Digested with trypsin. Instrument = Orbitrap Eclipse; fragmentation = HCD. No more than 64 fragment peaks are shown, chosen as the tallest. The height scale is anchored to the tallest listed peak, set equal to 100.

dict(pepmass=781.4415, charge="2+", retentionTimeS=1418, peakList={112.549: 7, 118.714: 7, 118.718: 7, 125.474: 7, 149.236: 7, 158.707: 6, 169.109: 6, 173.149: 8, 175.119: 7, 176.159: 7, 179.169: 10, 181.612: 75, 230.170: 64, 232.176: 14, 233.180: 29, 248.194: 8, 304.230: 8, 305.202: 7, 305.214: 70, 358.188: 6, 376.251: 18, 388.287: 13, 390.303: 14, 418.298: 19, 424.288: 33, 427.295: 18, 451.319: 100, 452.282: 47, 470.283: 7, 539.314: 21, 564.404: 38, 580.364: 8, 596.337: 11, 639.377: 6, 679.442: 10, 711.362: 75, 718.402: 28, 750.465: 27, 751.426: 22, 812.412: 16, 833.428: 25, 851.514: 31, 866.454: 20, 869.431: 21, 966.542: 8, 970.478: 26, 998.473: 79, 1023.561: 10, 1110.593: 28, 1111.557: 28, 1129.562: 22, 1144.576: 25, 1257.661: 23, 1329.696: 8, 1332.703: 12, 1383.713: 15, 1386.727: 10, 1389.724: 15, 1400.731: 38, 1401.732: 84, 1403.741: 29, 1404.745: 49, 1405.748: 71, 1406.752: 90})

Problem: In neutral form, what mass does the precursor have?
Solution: In daltons, 1560.868, from (m/z − 1.00728) × 2.

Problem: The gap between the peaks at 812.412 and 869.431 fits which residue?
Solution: gap=57.019; residue=glycine (G); residue mass=57.021

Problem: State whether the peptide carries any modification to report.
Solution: Yes, this peptide has a TMTpro tag on the N-terminus and a TMTpro tag on K9.

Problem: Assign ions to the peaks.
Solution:
451.32  y1 +K[+304.2071]
564.40  y2 +I
750.47  y4 +GE
851.51  y5 +T
966.54  y6 +D
1023.56  y7 +G
1110.59  y8 +S
452.28  b1 +[+304.2071]-F
539.31  b2 +S
596.34  b3 +G
711.36  b4 +D
812.41  b5 +T
869.43  b6 +G
998.47  b7 +E
1111.56  b8 +I
424.29  a1
970.48  a7
305.21  whole tag

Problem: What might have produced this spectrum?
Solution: [+304.2071]-FSGDTGEIK[+304.2071] (confident, 99%)